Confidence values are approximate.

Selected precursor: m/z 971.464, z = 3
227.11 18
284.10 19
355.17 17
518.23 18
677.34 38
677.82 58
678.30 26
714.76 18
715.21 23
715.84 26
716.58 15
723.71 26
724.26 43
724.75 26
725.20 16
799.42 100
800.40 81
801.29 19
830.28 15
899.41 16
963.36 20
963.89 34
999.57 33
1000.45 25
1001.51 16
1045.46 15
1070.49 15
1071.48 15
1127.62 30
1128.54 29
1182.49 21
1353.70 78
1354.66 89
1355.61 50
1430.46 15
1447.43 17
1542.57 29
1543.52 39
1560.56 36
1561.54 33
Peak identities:
- 518.23: y5
- 799.42: y8
- 999.57: y10
- 1127.62: y12
- 1353.70: y14
- 677.82: y14++
- 724.26: b12++
- 1542.57: b13-NH3
- 1070.49: y11 or b9-H2O
- 1000.45: y10 M+1
Top hit: QSLSHM[Oxidation]LC[Carbamidomethyl]DDQDLPEGATVPALGLSNK
ID confidence: highly likely
Monoisotopic mass: 2911.3692 Da; Cleavages seen: 6 of 26; Protein match: Elongator complex protein 2 (Elp2, Q91WG4); Position in protein: 482-508; Observed mass: 2911.370 Da

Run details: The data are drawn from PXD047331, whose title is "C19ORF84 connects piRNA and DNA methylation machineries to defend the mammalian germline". The sample was prepared from Mus musculus. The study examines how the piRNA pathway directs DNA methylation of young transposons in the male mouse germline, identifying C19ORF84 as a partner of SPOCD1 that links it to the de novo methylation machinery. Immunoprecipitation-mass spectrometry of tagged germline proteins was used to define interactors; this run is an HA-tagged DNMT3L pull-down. The peptides result from digestion with trypsin. These are HCD spectra acquired on Orbitrap Fusion Lumos. The fragment scans are low resolution (about ±0.5 m/z).